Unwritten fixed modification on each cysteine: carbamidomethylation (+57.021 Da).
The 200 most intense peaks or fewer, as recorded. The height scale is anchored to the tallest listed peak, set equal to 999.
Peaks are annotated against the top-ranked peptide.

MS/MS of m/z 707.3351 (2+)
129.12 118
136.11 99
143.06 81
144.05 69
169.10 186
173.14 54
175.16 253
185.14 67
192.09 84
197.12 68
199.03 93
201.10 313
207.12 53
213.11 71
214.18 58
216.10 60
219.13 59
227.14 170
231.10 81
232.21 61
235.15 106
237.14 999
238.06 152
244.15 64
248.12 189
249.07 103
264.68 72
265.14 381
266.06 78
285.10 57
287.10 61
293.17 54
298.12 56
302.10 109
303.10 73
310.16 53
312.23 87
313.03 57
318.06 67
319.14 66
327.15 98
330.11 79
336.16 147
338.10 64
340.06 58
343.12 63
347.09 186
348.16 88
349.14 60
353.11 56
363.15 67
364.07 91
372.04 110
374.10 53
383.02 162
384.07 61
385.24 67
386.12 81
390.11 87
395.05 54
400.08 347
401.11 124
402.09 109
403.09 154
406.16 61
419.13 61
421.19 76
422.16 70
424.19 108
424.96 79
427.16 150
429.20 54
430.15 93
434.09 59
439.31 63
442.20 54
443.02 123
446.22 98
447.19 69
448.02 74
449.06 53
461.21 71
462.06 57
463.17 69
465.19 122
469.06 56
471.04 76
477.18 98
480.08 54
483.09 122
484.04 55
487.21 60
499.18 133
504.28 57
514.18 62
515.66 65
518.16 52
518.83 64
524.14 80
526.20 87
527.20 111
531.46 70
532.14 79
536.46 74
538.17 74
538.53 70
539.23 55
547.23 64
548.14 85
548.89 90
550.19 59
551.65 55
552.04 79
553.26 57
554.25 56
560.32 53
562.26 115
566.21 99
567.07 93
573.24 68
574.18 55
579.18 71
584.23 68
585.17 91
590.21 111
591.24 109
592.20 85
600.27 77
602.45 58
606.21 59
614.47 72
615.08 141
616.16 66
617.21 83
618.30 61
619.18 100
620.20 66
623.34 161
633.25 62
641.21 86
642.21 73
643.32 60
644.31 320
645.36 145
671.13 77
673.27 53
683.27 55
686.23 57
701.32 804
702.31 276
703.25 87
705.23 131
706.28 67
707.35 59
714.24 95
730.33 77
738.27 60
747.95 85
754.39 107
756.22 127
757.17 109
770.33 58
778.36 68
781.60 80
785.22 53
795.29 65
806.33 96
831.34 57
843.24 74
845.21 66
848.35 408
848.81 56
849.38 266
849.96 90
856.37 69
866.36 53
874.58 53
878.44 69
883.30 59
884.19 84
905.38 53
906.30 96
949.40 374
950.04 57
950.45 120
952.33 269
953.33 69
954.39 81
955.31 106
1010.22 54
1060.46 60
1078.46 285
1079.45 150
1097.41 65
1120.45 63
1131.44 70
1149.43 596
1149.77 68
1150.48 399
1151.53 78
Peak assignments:
m/z 136.11: imm(Y)
m/z 175.16: y(1)
m/z 237.14: a(2)
m/z 265.14: b(2)
m/z 318.06: b(3)-H2O
m/z 330.11: y(3)-NH3
m/z 336.16: b(3)
m/z 347.09: y(3)
m/z 429.20: y(4)-NH3
m/z 446.22: y(4)
m/z 465.19: b(4)
m/z 538.17: a(5)
m/z 547.23: y(5)
m/z 548.14: b(5)-H2O
m/z 566.21: b(5)
m/z 644.31: y(6)
m/z 645.36: y(6) M+1
m/z 683.27: y(7)-H2O
m/z 701.32: y(7)
m/z 702.31: y(7) M+1
m/z 770.33: b(7)
m/z 831.34: y(8)-NH3
m/z 848.35: y(8)
m/z 949.40: y(9)
m/z 1060.46: y(10)-H2O
m/z 1078.46: y(10)
m/z 1079.45: y(10) M+1
m/z 1131.44: y(11)-H2O
m/z 1149.43: y(11)
Assignment: TYAETFGPTVGDR [almost certain]
Modified residues: none
Precursor error: -1.1 ppm
Intensity explained: 30%
Organism: Trichodesmium erythraeum
Measured neutral mass: 1412.656 Da
Order taken from the database: T1-Y2, G11-D12

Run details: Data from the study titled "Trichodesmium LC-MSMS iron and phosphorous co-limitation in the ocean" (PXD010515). The biological material was derived from Trichodesmium erythraeum IMS101. Proteins were cut into peptides with trypsin. Spectra were acquired on Orbitrap Fusion. MS2 resolution: low (0.5 m/z tolerance).